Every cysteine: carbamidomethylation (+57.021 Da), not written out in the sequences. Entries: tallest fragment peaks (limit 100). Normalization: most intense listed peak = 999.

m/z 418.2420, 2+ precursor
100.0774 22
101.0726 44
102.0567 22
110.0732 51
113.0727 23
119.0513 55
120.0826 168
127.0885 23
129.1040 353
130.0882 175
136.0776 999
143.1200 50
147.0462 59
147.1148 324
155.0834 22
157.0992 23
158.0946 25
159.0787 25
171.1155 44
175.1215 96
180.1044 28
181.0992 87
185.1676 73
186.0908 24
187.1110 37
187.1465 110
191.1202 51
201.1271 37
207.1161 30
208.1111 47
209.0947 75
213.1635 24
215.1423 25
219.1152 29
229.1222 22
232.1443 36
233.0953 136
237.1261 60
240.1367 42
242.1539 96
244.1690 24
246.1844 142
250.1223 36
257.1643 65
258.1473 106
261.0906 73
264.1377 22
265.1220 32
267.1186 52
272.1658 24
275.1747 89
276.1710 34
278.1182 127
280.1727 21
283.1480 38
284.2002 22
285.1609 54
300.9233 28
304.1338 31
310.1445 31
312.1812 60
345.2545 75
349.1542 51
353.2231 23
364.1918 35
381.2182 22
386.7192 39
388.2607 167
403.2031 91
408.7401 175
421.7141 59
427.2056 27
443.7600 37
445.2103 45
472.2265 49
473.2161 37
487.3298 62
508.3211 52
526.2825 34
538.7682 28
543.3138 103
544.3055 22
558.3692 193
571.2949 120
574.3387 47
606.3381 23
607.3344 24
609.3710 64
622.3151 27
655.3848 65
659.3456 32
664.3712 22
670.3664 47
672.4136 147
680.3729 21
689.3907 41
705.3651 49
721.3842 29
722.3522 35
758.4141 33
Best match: YNAVLQK
Reliability: 0.99
Molecular formula: C38H62N10O11 | Error: +11.4 ppm | Intensity explained: 45% | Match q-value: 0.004 | From protein: Peptide ABC transporter substrate-binding protein (RAK27_15790, A0AAW9JWV7) | Observed mass: 834.469 Da
Identified fragments: Y immonium 136.0776 | y(1)-H2O 129.1040 | y(1) 147.1148 | y(5) 558.3692 | y(1)-NH3 130.0882 | y(3) 388.2607 | y(6) 672.4136 | b(2) 278.1182 | y(2)-NH3 258.1473 | y(2) 275.1747 | b(2)-NH3 261.0906 | y(2)-H2O 257.1643 | y(6)-NH3 655.3848 | y(4) 487.3298 | int. NAV 285.1609 | b(3) 349.1542 | Q immonium 101.0726 | a(2) 250.1223 | y(4)++ 244.1690 | int. AVL 284.2002

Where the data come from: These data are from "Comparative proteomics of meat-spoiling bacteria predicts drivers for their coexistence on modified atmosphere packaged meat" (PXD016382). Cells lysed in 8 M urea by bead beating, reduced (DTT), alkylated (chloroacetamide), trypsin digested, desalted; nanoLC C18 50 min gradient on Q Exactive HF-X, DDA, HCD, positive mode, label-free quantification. Conditions of this sample: material: bacterial cells; medium: meat simulation medium; time: exponential growth phase. The digesting enzyme was trypsin. The measurements used Q Exactive HF-X as the mass spectrometer and HCD for fragmentation.